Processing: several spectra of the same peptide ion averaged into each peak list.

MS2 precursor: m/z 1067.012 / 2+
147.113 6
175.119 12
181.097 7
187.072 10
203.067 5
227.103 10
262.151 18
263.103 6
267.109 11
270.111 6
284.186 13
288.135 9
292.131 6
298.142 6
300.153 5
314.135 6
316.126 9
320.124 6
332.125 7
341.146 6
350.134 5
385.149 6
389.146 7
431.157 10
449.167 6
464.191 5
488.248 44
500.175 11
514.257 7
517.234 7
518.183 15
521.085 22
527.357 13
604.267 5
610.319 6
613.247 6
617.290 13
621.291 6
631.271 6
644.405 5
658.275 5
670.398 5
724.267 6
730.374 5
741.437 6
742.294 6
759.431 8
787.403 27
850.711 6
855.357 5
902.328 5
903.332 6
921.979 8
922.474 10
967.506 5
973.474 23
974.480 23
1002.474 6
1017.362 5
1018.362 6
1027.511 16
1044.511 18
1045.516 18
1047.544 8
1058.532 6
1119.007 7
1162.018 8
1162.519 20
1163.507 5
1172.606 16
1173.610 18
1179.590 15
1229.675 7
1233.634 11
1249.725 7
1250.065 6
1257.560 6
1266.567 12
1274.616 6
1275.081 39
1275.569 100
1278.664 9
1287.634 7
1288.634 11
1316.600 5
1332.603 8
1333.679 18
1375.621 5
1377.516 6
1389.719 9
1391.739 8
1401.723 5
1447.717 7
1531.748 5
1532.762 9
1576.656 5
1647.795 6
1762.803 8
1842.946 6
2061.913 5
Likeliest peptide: EHSQMEIVGTFDDGLDVLK
ID confidence: good
Modified residues: none | Calculated mass: 2132.0096 Da | Bond coverage: 9 of 18 | Order taken from the database: S3-M5, G9-D12, G14-L18
Peak labels: 147.113 -> y1 +K | 644.405 -> y6 | 759.431 -> y7 +D | 1179.590 -> y11 | 1278.664 -> y12 +V | 1391.739 -> y13 +I | 1002.474 -> y18++ | 267.109 -> b2 +EH | 613.247 -> b5 +SQM | 742.294 -> b6 +E | 855.357 -> b7 +I | 741.437 -> y7-H2O | 1762.803 -> y16-NH3 | 464.191 -> b4-H2O | 724.267 -> b6-H2O | 621.291 -> b11-H2O++ | 1058.532 -> parent-NH3++

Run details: In terms of species, the sample is from Escherichia coli. Frag. method: HCD.